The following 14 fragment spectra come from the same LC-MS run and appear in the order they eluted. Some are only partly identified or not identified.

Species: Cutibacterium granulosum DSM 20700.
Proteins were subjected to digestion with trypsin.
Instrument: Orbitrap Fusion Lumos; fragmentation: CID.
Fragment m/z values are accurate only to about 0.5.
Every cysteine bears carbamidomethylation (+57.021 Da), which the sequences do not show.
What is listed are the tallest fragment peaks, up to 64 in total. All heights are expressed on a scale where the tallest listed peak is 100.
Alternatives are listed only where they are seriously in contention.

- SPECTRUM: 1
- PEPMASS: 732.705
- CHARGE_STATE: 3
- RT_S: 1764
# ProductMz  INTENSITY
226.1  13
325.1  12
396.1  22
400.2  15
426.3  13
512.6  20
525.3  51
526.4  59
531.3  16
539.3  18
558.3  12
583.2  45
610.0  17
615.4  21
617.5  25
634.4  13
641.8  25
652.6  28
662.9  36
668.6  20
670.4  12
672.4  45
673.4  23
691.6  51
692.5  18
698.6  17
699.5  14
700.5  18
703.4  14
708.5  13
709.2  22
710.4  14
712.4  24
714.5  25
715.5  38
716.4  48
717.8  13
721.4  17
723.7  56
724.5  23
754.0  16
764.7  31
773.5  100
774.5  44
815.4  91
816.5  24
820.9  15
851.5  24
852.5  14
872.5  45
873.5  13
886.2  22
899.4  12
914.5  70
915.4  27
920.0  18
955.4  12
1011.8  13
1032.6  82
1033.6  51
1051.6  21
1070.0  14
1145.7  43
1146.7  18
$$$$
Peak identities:
558.3  y5
615.4  y6 +G
672.4  y7 +G
773.5  y8 +T
872.5  y9 +V
1032.6  y10 +C
1145.7  y11 +L
641.8  y12++ +H
691.6  y13++ +V
899.4  y17++
400.2  b3 +RQD
815.4  b7
914.5  b8 +V
1051.6  b9 +H
526.4  b9++
583.2  b10++ +L
662.9  b11++ +C
712.4  b12++ +V
703.4  b12-H2O++
754.0  b13-H2O++
1011.8  b19++ or y19-H2O++
673.4  y7 isotope
774.5  y8 isotope
816.5  b7 isotope
873.5  y9 isotope
915.4  b8 isotope
1033.6  y10 isotope
1146.7  y11 isotope
Peptide: RQDTQGEVHLCVTGGQAAIR
How sure: high, 99%
Precursor neutral mass: 2195.093 Da

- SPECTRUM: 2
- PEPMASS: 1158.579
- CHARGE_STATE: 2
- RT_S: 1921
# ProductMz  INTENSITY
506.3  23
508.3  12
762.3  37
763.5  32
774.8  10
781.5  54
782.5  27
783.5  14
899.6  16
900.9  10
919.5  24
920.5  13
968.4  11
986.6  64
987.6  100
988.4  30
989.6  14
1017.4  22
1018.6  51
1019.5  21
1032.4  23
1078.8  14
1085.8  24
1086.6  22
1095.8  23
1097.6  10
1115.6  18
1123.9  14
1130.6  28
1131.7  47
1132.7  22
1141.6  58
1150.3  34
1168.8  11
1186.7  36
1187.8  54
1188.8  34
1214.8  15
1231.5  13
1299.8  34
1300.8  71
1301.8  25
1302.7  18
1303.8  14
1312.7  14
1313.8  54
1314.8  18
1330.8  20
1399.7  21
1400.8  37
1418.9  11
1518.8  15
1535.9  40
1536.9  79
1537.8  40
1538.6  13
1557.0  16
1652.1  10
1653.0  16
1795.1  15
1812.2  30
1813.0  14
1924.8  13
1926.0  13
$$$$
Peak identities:
762.3  y7
899.6  y8 +H
986.6  y9 +S
1186.7  y11 +TV
1299.8  y12 +I
1535.9  y14 +HV
506.3  b5
781.5  b7 +CD
1017.4  b9 +HV
1130.6  b10 +I
1330.8  b12 +TV
1518.8  y14-NH3
1312.7  b12-H2O
1399.7  b13-H2O
1536.9  b14-H2O
782.5  b7 isotope
1537.8  b14-H2O isotope
Peptide: AAIHLCDHVITVSHSSANDIR
How sure: fairly high, 90%
Precursor neutral mass: 2315.143 Da

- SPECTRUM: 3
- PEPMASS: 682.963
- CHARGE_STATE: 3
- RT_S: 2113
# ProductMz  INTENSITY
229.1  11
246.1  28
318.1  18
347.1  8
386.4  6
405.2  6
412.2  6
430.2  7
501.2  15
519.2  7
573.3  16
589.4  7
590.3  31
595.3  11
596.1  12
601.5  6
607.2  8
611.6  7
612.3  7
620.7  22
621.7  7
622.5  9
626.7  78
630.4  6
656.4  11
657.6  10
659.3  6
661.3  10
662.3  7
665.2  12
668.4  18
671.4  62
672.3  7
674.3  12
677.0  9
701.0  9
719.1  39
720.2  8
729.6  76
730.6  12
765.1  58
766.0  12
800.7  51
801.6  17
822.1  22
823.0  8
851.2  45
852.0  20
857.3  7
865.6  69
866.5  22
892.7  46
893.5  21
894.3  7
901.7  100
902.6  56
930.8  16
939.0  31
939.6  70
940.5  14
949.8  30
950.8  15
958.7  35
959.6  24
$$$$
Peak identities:
668.4  y11++
719.1  y12++ +T
800.7  y13++ +Y
851.2  y14++ +T
958.7  y16++ +NT
347.1  b3 +MNT
659.3  y11-H2O++
430.2  b4-H2O
229.1  b2-NH3 or y2-NH3
246.1  y2 or b2
901.7  y15++ or b15++
677.0  p-H2O+++
Peptide: MNTTYTITGMTCEHCVK
How sure: high, 99%
Precursor neutral mass: 2045.867 Da

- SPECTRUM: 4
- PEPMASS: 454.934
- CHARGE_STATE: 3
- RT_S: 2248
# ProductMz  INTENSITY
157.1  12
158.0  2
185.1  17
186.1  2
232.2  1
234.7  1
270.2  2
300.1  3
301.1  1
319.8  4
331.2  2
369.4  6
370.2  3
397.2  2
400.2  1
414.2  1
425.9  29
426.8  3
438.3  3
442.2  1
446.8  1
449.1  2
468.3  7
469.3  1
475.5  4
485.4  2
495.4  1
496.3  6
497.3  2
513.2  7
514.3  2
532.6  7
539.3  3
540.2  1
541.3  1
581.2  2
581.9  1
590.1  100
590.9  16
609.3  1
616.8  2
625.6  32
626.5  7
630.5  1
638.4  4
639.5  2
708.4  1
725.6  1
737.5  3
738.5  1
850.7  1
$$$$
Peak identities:
539.3  y5
737.5  b7
369.4  b7++
157.1  y1-H2O
449.1  p-H2O+++
540.2  y5 isotope
738.5  b7 isotope
Peptide: VVRVVALSGGYSR
How sure: fairly high, 90%
Precursor neutral mass: 1361.780 Da

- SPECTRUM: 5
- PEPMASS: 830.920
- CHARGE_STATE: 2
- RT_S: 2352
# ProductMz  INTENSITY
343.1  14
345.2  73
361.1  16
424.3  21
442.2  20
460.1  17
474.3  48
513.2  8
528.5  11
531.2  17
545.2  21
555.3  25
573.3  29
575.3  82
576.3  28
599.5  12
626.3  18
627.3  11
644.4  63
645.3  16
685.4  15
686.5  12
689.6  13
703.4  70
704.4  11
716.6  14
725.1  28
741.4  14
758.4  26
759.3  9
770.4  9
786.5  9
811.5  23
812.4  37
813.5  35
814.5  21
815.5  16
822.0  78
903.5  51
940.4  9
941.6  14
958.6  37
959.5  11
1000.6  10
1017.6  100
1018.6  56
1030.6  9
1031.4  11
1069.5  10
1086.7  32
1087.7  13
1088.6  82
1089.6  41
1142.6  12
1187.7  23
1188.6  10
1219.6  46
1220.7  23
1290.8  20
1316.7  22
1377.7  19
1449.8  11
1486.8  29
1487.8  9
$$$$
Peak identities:
345.2  y3 +GLR
474.3  y4 +E
575.3  y5 +T
703.4  y6 +Q
903.5  y8 +AE
1017.6  y9 +N
1088.6  y10 +A
1219.6  y11 +M
1290.8  y12 +A
1377.7  y13 +S
689.6  y13++
725.1  y14++ +A
573.3  b6
644.4  b7 +A
758.4  b8 +N
958.6  b10 +AE
1086.7  b11 +Q
1187.7  b12 +T
1316.7  b13 +E
1486.8  b15 +GL
424.3  b5-H2O
555.3  b6-H2O
626.3  b7-H2O
741.4  b8-NH3
811.5  b9-H2O
812.4  b9-NH3
940.4  b10-H2O
1069.5  b11-NH3
822.0  p-H2O++
576.3  y5 isotope
645.3  b7 isotope
704.4  y6 isotope
759.3  b8 isotope
959.5  b10 isotope
1018.6  y9 isotope
1087.7  b11 isotope
1089.6  y10 isotope
1188.6  b12 isotope
1220.7  y11 isotope
1487.8  b15 isotope
Peptide: VIASAMANAEQTEGLR
How sure: high, 99%
Precursor neutral mass: 1659.825 Da

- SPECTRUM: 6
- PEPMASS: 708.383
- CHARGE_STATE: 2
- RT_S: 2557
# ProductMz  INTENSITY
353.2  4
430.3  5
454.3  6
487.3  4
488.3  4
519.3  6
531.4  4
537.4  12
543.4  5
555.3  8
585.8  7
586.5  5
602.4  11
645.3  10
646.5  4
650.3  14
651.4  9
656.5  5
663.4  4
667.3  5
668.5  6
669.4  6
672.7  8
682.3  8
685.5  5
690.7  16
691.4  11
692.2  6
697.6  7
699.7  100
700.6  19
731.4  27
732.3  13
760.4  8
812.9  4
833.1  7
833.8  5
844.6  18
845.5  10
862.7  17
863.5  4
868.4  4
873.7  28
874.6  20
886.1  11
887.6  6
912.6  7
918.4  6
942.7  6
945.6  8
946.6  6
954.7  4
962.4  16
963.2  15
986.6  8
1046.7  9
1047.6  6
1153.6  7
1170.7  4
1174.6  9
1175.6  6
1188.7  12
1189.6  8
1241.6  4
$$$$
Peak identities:
487.3  y4
602.4  y5 +D
731.4  y6 +E
844.6  y7 +I
945.6  y8 +T
1046.7  y9 +T
1174.6  y10 +Q
685.5  b6
1170.7  b10
1241.6  b11 +A
353.2  b3-NH3
454.3  b4-NH3
555.3  b5-NH3
668.5  b6-NH3
912.6  b8-NH3
1153.6  b10-NH3
699.7  p-H2O++
732.3  y6 isotope
845.5  y7 isotope
946.6  y8 isotope
1047.6  y9 isotope
1175.6  y10 isotope
Peptide: QIQTTIEDQLAR
How sure: high, 99%
Precursor neutral mass: 1414.751 Da

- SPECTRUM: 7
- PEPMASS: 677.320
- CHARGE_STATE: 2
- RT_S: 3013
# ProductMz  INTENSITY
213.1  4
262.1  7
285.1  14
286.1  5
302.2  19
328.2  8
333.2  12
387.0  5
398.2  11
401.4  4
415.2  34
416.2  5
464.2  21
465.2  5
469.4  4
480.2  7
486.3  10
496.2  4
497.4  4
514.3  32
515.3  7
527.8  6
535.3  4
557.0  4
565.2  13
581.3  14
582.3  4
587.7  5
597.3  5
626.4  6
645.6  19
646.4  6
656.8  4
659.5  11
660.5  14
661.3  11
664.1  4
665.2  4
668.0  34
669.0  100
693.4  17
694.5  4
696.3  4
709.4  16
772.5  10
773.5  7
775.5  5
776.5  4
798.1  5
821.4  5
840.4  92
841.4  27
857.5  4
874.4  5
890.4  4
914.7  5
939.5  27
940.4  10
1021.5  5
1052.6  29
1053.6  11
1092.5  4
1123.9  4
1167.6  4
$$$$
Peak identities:
262.1  y2 +SR
333.2  y3 +A
480.2  y4 +M[Oxidation]
581.3  y5 +T
709.4  y6 +Q
840.4  y7 +M
939.5  y8 +V
1052.6  y9 +L
1167.6  y10 +D
302.2  b2 +WD
415.2  b3 +L
514.3  b4 +V
874.4  b7 +MQT
1021.5  b8 +M[Oxidation]
1092.5  b9 +A
398.2  b3-NH3
496.2  b4-H2O
857.5  b7-NH3
486.3  a4
668.0  p-H2O++
416.2  b3 isotope
515.3  b4 isotope
582.3  y5 isotope
841.4  y7 isotope
940.4  y8 isotope
1053.6  y9 isotope
Peptide: WDLVMQTM[Oxidation]ASR
How sure: low, 60%
Runners-up: WDLVM[Oxidation]QTMASR [low, 40%]
Precursor neutral mass: 1352.625 Da

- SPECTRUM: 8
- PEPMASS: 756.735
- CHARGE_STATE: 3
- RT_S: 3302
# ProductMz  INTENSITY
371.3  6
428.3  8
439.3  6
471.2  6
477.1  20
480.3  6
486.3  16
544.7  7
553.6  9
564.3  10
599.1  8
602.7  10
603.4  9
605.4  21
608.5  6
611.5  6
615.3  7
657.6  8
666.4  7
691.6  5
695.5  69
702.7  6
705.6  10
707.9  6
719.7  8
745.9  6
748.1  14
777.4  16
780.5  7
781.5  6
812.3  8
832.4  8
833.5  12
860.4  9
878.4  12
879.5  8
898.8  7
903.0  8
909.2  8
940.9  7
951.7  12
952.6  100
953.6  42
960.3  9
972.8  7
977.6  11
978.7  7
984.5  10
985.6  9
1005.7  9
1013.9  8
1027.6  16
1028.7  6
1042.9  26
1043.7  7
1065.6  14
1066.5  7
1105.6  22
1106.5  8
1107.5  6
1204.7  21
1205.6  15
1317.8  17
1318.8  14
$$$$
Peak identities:
951.7  y8
695.5  y12++
605.4  b5
777.4  b7 +GD
878.4  b8 +T
977.6  b9 +V
1105.6  b10 +Q
553.6  b10++
1204.7  b11 +V
1317.8  b12 +I
707.9  b13++ +P
371.3  y3-H2O
486.3  y4-NH3
860.4  b8-H2O
879.5  b8 isotope
978.7  b9 isotope
1106.5  b10 isotope
1205.6  b11 isotope
1318.8  b12 isotope
Peptide: RGDYLGDTVQVIPHITNEIK
How sure: fairly high, 90%
Precursor neutral mass: 2267.183 Da

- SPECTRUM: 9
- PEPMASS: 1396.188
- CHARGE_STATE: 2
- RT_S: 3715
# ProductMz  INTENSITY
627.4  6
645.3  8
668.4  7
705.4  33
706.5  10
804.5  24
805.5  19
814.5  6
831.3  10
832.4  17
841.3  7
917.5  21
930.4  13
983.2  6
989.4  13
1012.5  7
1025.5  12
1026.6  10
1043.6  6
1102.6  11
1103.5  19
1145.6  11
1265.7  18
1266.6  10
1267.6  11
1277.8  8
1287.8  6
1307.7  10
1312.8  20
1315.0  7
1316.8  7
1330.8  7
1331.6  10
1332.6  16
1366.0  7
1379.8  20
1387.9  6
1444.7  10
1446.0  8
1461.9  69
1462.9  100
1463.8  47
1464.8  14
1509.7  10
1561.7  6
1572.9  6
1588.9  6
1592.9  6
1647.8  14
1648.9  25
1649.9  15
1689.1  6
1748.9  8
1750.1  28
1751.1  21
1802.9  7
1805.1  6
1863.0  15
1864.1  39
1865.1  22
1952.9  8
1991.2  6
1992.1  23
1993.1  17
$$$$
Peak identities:
705.4  y5
804.5  y6 +V
917.5  y7 +I
1102.6  y9 +NA
1265.7  y10 +Y
1461.9  y12 +PV
1647.8  y14 +GE
1748.9  y15 +T
1863.0  y16 +N
1331.6  y23++
1043.6  b9
1330.8  b12 +TGE
1444.7  y12-NH3
1572.9  y13-H2O
668.4  b6-H2O
1025.5  b9-H2O
1509.7  b14-NH3
706.5  y5 isotope
1266.6  y10 isotope
Peptide: ETAVVWDKNTGEPVYNAIVWQDTR
How sure: fairly high, 90%
Precursor neutral mass: 2790.361 Da

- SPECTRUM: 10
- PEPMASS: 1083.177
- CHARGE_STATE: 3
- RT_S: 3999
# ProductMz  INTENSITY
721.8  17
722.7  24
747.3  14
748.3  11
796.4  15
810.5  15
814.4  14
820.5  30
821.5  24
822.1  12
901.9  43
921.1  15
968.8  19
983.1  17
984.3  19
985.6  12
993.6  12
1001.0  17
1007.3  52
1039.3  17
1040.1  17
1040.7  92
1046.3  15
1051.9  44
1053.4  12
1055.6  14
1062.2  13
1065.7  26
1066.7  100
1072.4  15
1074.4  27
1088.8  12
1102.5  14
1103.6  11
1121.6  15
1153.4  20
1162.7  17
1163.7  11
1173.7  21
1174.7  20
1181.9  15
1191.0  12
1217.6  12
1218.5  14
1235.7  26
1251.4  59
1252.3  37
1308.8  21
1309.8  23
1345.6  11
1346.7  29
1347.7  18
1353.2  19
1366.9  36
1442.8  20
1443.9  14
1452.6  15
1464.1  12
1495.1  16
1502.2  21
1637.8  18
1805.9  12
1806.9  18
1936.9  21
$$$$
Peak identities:
1173.7  y10
1345.6  y12 +GD
1442.8  y13 +P
822.1  y15++ +AE
901.9  y16++ +C
1007.3  y18++ +PL
1088.8  y19++ +Y
1153.4  y20++ +E
1251.4  y22++ +PV
1308.8  y23++ +D
747.3  b7
1072.4  b10 +PVE
1235.7  b11 +Y
1805.9  b16
1040.7  y9-H2O
1055.6  b10-NH3
1217.6  b11-H2O
1218.5  b11-NH3
1443.9  y13 isotope
Peptide: FLANADDPVEYPLCAEPGDDTSAFVQHLR
How sure: fairly high, 90%
Precursor neutral mass: 3246.509 Da

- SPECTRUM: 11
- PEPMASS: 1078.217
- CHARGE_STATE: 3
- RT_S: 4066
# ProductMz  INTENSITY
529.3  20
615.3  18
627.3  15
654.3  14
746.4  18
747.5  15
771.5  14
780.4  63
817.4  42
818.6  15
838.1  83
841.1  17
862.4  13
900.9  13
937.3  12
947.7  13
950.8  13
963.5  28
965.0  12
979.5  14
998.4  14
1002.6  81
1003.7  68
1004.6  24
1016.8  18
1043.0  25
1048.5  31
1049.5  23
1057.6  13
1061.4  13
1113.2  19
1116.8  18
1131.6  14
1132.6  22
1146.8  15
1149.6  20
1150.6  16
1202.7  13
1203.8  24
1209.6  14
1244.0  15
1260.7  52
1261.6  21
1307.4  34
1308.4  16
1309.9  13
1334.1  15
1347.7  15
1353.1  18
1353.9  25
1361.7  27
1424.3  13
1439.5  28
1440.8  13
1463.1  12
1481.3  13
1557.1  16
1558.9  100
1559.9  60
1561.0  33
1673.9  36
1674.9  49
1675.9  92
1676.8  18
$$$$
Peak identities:
746.4  y6
817.4  y7 +A
1002.6  y9 +GQ
1202.7  y11 +TV
1558.9  y14 +PQM
1673.9  y15 +D
1043.0  y19++
1353.1  y24++
529.3  b5
1048.5  b9
1149.6  b10 +T
1674.9  b15
950.8  b17++ +PQ
1309.9  b24++
1131.6  b10-H2O
1132.6  b10-NH3
1057.6  b19-H2O++
818.6  y7 isotope
1049.5  b9 isotope
Peptide: VKDADTRFDTPITVDPQMTVGQAMNLLQK
How sure: fairly high, 90%
Precursor neutral mass: 3231.629 Da

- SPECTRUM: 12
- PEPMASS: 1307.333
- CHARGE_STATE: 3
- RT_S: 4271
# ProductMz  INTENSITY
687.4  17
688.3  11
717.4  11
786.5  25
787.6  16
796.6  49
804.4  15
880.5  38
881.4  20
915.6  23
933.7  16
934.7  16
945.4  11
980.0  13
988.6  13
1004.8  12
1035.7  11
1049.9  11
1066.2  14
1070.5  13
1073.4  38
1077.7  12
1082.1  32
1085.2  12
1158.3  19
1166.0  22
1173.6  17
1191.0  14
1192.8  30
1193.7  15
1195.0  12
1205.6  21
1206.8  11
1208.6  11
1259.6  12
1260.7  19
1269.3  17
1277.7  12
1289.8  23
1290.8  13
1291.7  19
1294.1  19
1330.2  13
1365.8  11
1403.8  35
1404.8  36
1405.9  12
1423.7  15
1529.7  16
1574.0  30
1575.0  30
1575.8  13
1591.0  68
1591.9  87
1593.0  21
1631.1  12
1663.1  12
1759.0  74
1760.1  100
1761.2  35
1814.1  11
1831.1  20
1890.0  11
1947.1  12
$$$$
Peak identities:
687.4  y6
786.5  y7 +V
933.7  y8 +F
1192.8  y11 +GTT
1591.0  y15
1759.0  y17 +PA
1066.2  y21++
1259.6  y25++
880.5  b8
1205.6  b11 +PVE
1403.8  b13 +VV
1574.0  b15 +GL
945.4  b18++ +SEV
988.6  b19++ +S
1831.1  b36++
1404.8  y13-H2O
915.6  y8-H2O or y18++
881.4  b8 isotope
1193.7  y11 isotope
1206.8  b11 isotope
1405.9  y13-H2O isotope
1575.0  b15 isotope
1760.1  y17 isotope
Peptide: RTFESTGTPVEVVGLSEVSDAPAPAETGTTFVENALIK
How sure: fairly high, 90%
Precursor neutral mass: 3918.977 Da

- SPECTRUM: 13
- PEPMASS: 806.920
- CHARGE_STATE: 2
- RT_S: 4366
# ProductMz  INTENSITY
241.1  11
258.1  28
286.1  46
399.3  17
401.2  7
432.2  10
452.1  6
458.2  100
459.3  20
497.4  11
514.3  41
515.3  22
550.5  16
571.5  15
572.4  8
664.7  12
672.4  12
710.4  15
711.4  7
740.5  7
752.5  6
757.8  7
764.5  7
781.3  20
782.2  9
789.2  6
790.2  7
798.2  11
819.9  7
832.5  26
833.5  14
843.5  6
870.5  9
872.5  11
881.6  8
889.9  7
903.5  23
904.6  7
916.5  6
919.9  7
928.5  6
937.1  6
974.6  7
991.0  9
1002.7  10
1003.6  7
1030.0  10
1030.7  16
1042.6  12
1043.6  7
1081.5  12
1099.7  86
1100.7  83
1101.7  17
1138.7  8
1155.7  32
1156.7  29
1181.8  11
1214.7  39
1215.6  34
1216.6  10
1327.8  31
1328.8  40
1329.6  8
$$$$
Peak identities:
458.2  y3 +PWR
571.5  y4 +L
672.4  y5 +T
832.5  y6 +C
903.5  y7 +A
1002.7  y8 +V
1099.7  y9 +P
550.5  y9++
1214.7  y10 +D
1327.8  y11 +L
664.7  y11++
286.1  b2 +WV
399.3  b3 +L
514.3  b4 +D
710.4  b6 +PV
781.3  b7 +A
1042.6  b9 +CT
1155.7  b10 +L
764.5  b7-NH3
1138.7  b10-NH3
258.1  a2
798.2  p-H2O++
459.3  y3 isotope
711.4  b6 isotope
782.2  b7 isotope
833.5  y6 isotope
904.6  y7 isotope
1003.6  y8 isotope
1043.6  b9 isotope
1156.7  b10 isotope
1215.6  y10 isotope
Peptide: WVLDPVACTLPWR
How sure: high, 99%
Precursor neutral mass: 1611.825 Da

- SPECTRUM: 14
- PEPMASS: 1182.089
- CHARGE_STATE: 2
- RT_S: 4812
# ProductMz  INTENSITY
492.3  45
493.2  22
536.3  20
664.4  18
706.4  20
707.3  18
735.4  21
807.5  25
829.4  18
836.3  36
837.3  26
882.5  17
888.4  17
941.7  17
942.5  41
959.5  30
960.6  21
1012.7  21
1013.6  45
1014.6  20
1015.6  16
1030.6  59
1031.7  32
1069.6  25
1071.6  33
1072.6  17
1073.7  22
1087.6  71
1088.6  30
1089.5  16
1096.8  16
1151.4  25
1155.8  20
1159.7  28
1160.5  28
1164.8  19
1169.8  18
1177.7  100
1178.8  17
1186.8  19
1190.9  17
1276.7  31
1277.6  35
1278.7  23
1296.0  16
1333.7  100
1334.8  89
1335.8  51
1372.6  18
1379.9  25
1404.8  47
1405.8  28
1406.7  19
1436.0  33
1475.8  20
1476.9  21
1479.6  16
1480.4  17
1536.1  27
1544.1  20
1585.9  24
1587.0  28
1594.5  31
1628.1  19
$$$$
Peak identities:
492.3  y4
664.4  y6 +GD
735.4  y7 +A
836.3  y8 +T
1177.7  y11 +PMI
1276.7  y12 +V
1333.7  y13 +G
1404.8  y14 +A
1475.8  y15 +A
888.4  b8
959.5  b9 +A
1030.6  b10 +A
1087.6  b11 +G
1186.8  b12 +V
1159.7  y11-H2O
941.7  b9-H2O
942.5  b9-NH3
1013.6  b10-NH3
1069.6  b11-H2O
960.6  b9 isotope
1014.6  b10-NH3 isotope
1031.7  b10 isotope
1088.6  b11 isotope
1178.8  y11 isotope
1334.8  y13 isotope
1405.8  y14 isotope
1476.9  y15 isotope
Peptide: NLMATMLLAAGVPMITAGDEMGR
How sure: fairly high, 90%
Precursor neutral mass: 2362.163 Da